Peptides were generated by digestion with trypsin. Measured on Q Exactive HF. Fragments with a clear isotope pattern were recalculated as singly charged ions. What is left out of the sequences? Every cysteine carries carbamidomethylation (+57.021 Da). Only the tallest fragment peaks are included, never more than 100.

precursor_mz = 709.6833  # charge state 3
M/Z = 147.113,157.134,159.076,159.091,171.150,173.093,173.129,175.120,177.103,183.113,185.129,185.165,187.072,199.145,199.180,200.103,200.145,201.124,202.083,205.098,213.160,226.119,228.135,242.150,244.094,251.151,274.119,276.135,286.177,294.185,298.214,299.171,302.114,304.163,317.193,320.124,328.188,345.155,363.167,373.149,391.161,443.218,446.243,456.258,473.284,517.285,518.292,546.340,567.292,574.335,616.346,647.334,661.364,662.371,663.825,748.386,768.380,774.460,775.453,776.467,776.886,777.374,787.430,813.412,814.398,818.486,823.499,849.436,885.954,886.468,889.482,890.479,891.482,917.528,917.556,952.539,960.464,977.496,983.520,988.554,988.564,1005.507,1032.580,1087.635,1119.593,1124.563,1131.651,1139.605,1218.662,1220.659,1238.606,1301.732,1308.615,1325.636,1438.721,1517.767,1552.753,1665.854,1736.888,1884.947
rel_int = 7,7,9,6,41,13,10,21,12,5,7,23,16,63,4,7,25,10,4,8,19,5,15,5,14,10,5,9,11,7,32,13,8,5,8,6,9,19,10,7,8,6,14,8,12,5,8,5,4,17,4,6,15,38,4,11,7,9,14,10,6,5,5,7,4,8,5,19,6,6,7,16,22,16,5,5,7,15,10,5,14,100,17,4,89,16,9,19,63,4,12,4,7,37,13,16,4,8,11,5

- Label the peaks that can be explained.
  147.11 y1, 518.29 y4, 647.33 y5, 748.39 y6, 849.44 y7, 977.50 y8, 1124.56 y9, 1238.61 y10, 1325.64 y11, 1438.72 y12, 1552.75 y13, 776.89 y13^2, 1665.85 y14, 1736.89 y15, 187.07 b2, 244.09 b3, 391.16 b4, 960.46 y8-NH3, 1308.62 y11-NH3, 768.38 y13-NH3^2, 373.15 b4-H2O, 159.08 a2, 363.17 a4

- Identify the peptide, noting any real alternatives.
  1) ADGFALNISNFQTTEENKK, confident

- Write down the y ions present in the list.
  y1, y4, y5, y6, y7, y8, y9, y10, y11, y12, y13, y14 and y15.

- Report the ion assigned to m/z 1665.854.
  m/z 1665.854 = y14; the last 14 residues (LNISNFQTTEENKK), charge 1+.